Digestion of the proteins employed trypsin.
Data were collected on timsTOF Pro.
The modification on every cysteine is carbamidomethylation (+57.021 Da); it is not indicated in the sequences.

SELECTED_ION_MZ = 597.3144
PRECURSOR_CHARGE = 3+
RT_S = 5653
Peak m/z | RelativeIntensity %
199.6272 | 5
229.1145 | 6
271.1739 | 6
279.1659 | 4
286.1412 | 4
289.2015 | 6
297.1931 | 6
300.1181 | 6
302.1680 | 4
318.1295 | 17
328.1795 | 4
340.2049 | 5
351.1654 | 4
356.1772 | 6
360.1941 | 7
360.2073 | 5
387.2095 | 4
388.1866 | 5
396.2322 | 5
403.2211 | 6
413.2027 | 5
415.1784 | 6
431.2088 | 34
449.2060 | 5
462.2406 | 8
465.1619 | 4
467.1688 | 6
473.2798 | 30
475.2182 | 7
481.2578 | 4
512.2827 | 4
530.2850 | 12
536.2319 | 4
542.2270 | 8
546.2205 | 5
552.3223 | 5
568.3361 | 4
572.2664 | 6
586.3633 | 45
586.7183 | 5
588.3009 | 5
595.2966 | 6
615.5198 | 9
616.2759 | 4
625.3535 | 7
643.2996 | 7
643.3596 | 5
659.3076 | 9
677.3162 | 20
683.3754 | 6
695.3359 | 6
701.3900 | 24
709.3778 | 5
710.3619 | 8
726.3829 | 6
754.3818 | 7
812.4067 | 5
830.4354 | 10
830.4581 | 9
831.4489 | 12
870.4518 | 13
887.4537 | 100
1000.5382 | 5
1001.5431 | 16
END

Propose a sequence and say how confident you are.
TTDIVM(ox)ILGEDLGQLR (0.99)

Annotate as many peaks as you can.
887.4537 is y8; 586.3633 is y5; 431.2088 is b4; 473.2798 is y4; 701.3900 is y6; 677.3162 is b6; 318.1295 is b3; 530.2850 is b5; 830.4354 is y7; 659.3076 is b6-H2O; 475.2182 is internal DIVM(ox); 360.1941 is internal IVM(ox); 415.1784 is internal LGED; 683.3754 is y6-H2O; 300.1181 is b3-H2O; 271.1739 is y2-NH3; 1000.5382 is y9; 413.2027 is b4-H2O; 286.1412 is internal DLG

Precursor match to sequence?
The calculated m/z equals 597.3170; accordingly, the error equals -4.3 ppm.